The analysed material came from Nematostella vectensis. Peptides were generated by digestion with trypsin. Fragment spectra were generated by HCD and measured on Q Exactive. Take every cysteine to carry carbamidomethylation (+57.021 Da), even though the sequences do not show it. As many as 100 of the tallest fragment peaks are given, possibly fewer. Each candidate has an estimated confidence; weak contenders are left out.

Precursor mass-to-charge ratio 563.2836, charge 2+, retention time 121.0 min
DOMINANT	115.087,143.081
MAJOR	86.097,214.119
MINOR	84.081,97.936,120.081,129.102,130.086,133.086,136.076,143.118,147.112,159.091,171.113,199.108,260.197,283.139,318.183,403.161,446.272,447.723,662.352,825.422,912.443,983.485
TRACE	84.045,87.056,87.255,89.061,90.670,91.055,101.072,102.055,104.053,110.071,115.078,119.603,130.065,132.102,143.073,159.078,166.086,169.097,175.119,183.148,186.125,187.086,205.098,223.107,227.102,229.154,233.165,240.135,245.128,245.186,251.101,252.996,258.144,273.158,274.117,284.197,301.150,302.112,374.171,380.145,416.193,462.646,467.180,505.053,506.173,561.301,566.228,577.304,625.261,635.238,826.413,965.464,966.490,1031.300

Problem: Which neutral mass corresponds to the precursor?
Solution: (m/z − 1.00728) × 2 = 1124.553 Da.

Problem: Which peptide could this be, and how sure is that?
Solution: [Carbamyl]-VASYTDWIK (confidence 0.85)

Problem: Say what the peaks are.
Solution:
m/z 84.081: imm(K-NH3)
m/z 86.097: imm(L/I)
m/z 115.087: a(1)
m/z 129.102: y(1)-H2O
m/z 130.086: y(1)-NH3
m/z 136.076: imm(Y)
m/z 143.081: b(1)
m/z 147.112: y(1)
m/z 159.078: internal AS
m/z 159.091: imm(W)
m/z 186.125: a(2)
m/z 214.119: b(2)
m/z 223.107: internal SY-CO
m/z 251.101: internal SY
m/z 260.197: y(2)
m/z 273.158: a(3)
m/z 274.117: internal DW-CO
m/z 283.139: b(3)-H2O
m/z 301.150: b(3)
m/z 302.112: internal DW
m/z 380.145: internal YTD
m/z 403.161: internal TDW
m/z 446.272: y(3)
m/z 447.723: y(7)-H2O(2+)
m/z 467.180: internal SYTD
m/z 561.301: y(4)
m/z 566.228: internal YTDW
m/z 662.352: y(5)
m/z 825.422: y(6)
m/z 912.443: y(7)
m/z 965.464: y(8)-H2O
m/z 983.485: y(8)

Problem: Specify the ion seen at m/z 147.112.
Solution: Peak m/z 147.112 -> y(1): the last residue (K), charge 1+.

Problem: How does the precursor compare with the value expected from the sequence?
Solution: Error +2.2 ppm vs. calculated m/z 563.2824.

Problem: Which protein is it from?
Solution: Peptidase S1 domain-containing protein (NEMVEDRAFT_v1g124772, A7SNF5), residues 237 to 245; number of other genes with the same peptide: 2.

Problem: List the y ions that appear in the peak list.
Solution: y1, y2, y3, y4, y5, y6, y7 and y8.